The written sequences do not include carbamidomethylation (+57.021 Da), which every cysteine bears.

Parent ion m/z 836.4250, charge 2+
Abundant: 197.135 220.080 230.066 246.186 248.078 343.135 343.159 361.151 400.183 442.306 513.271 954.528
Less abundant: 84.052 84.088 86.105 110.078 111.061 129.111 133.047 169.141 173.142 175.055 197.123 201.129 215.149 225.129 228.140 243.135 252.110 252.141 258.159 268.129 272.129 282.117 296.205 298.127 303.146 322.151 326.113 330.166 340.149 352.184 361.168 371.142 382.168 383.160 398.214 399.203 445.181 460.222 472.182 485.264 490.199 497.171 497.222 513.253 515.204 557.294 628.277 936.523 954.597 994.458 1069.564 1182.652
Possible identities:
  CSLELDPSTNIPVVK	99%
Formula: C72H122N18O25S; Calculated monoisotopic mass: 1670.8549 Da; Explained intensity: 42%; Backbone bonds with an ion: 7 of 14; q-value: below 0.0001; Observed mass: 1670.835 Da; Residues the ladder does not order: C1-S2, P7-I11, P12-V13, V14-K15
Peak assignments: 133.047 (a1) | 220.080 (a2) | 230.066 (b2-H2O) | 246.186 (y2) | 248.078 (b2) | 330.166 (internal SLE) | 343.135 (b3-H2O) | 361.151 (b3) | 400.183 (internal PSTN) | 442.306 (y4) | 472.182 (b4-H2O) | 490.199 (b4) | 513.271 (internal PSTNI) | 936.523 (y9-H2O) | 954.528 (y9) | 1069.564 (y10) | 1182.652 (y11)

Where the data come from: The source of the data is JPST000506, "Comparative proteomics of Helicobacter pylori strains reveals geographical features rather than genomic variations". Proteolysis: trypsin.